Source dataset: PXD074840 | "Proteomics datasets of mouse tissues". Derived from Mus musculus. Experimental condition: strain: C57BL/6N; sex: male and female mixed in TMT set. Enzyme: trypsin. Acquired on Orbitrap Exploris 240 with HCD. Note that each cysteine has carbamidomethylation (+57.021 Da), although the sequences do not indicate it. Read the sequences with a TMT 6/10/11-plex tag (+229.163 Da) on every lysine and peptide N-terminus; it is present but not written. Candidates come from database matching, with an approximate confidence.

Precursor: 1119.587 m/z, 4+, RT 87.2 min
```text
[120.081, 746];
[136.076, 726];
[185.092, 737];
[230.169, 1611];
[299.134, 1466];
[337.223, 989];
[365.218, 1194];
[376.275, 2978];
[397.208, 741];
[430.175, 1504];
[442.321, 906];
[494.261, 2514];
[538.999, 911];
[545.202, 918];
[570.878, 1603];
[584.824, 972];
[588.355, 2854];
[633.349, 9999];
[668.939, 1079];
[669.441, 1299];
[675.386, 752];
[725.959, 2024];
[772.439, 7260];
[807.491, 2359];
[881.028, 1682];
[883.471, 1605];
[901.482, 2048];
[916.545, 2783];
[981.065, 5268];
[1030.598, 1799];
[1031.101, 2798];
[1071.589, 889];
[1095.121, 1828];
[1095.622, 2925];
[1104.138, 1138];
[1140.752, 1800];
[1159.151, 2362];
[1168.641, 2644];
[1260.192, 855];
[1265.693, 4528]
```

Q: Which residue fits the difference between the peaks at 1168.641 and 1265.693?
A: Spacing 97.052 -> proline (P), residue mass 97.053.

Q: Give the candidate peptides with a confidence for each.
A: LVLNKNPVNYFAEVEQMAFDPSNMPPGIEPSPDK
Match confidence: near certain, 99%

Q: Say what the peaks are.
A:
imm F	120.081
imm Y	136.076
int PS	185.092
intact tag	230.169
int PSN	299.134
int PPGI	365.218
y1	376.275
int PGIE	397.208
int PSNM	430.175
b2	442.321
int PPGIE	494.261
b6++	570.878
y9++	584.824
y3	588.355
y10++	633.349
b8++	668.939
b8++ M+1	669.441
y4	675.386
b9++	725.959
y5	772.439
b10++	807.491
b11++	881.028
y6-H2O	883.471
y6	901.482
b12++	916.545
b13++	981.065
b14++	1030.598
b14++ M+1	1031.101
y8	1071.589
b15++	1095.121
b15++ M+1	1095.622
b6	1140.752
b16++	1159.151
y9	1168.641
b18++	1260.192
y10	1265.693

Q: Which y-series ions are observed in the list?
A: y1, y3, y4, y5, y6, y8, y9 and y10.

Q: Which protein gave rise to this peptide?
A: Catalase (Cat, P24270), residues 316 to 349.

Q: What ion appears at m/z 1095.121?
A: The peak at m/z 1095.121 is the ion b15++, which here means the first 15 residues (LVLNKNPVNYFAEVE), charge 2+.